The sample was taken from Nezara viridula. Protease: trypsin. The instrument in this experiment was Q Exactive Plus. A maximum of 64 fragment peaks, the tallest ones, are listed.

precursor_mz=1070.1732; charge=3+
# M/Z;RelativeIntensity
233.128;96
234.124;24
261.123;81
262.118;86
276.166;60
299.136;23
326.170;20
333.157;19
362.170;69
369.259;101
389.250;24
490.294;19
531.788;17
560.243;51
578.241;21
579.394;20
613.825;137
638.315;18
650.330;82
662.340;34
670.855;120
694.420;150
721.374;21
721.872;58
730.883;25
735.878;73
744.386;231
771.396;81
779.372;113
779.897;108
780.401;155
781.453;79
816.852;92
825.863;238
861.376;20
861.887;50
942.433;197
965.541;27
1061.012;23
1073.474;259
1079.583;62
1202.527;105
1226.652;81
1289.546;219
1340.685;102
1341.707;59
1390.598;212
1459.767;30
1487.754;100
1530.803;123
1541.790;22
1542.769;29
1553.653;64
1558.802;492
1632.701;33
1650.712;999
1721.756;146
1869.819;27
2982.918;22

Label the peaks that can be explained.
276.166: y2 +TR | 389.250: y3 +L | 490.294: y4 +T | 650.330: y5 +C(cam) | 779.372: y6 +E | 942.433: y7 +Y | 1073.474: y8 +M | 1202.527: y9 +E | 1289.546: y10 +S | 1390.598: y11 +T | 1553.653: y12 +Y | 1650.712: y13 +P | 825.863: y13²⁺ | 1721.756: y14 +A | 861.376: y14²⁺ | 369.259: b3 +VLR | 579.394: b5 +PL | 694.420: b6 +D | 781.453: b7 +S | 965.541: b9 +PS | 1079.583: b10 +N | 1226.652: b11 +F | 613.825: b11²⁺ | 1340.685: b12 +N | 670.855: b12²⁺ | 1487.754: b13 +F | 744.386: b13²⁺ | 1558.802: b14 +A | 779.897: b14²⁺ | 1632.701: y13-H2O | 816.852: y13-H2O²⁺ | 531.788: b10-NH3²⁺ | 662.340: b12-NH3²⁺ | 735.878: b13-NH3²⁺ | 1541.790: b14-NH3 | 771.396: b14-NH3²⁺ | 1459.767: a13 | 1530.803: a14 | 233.128: internal PY-CO | 234.124: internal NF-CO | 261.123: internal PY | 262.118: internal NF | 299.136: internal PSN | 326.170: internal PLD | 333.157: internal NFA | 362.170: internal PYT | 560.243: internal PSNFN | 578.241: internal PYTSE | 780.401: b14²⁺+i

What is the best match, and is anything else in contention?
VLRPLDSPSNFNFAPYTSEMYEC(cam)TLTR
How sure: near certain